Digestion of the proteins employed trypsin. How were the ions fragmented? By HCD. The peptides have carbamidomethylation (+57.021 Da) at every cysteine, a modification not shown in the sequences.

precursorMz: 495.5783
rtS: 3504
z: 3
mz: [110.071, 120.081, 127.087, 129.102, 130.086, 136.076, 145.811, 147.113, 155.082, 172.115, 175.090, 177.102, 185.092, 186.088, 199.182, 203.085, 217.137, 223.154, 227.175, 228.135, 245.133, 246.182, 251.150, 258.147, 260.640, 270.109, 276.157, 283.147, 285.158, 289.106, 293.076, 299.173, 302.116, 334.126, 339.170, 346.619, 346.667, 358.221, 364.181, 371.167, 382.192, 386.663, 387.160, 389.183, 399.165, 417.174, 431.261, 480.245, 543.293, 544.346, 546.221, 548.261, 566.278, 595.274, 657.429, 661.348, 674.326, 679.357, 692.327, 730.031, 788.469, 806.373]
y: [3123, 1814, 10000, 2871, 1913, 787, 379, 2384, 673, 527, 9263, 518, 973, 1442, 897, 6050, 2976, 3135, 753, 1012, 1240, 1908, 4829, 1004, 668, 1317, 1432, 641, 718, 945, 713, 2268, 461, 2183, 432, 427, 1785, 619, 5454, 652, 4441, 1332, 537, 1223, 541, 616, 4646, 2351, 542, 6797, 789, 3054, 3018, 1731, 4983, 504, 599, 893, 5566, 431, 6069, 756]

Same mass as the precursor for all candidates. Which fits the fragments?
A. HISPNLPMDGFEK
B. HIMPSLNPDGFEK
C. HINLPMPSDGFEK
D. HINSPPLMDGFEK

The answer is B. The counts of b and y ions that match are 6 for A, 12 for B, 6 for C and 6 for D.

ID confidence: 0.99
Peak annotations: y1 at 147.113, y2 at 276.157, y4 at 480.245, y5 at 595.274, y6 at 692.327, y6^2+ at 346.667, y7 at 806.373, y12^2+ at 674.326, b2 at 251.150, b3 at 382.192, b5 at 566.278, b6 at 679.357, y1-H2O at 129.102, y1-NH3 at 130.086, y2-H2O at 258.147, b3-H2O at 364.181, b5-H2O at 548.261, b6-H2O at 661.348, a2 at 223.154, internal PDG at 270.109, internal PDGFE at 546.221, immonium H at 110.071, immonium F at 120.081